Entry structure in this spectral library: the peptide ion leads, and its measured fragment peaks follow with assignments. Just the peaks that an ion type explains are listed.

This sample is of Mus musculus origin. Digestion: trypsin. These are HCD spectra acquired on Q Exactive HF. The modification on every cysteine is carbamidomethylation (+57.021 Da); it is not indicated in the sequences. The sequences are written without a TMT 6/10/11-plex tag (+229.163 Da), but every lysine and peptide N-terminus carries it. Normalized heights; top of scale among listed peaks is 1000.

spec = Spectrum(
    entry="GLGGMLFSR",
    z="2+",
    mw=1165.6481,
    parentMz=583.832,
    ms2={120.081: (829, "immonium F"), 158.092: (273, "y1-NH3"), 175.119: (500, "y1"), 230.170: (790, "intact tag"), 245.125: (220, "y2-NH3"), 246.091: (112, "int(GGM)"), 259.197: (116, "a1"), 262.151: (86, "y2"), 287.192: (296, "b1"), 359.174: (112, "int(LGGM)"), 372.281: (156, "a2"), 392.192: (132, "y3-NH3"), 400.275: (107, "b2"), 409.220: (64, "y3"), 457.298: (125, "b3"), 514.319: (578, "b4"), 522.304: (82, "y4"), 617.364: (540, "a5"), 645.360: (1000, "b5"), 730.449: (181, "a6"), 758.443: (342, "b6"), 767.386: (172, "y7"), 880.470: (103, "y8"), 905.512: (63, "b7")}
)
How sure: very strong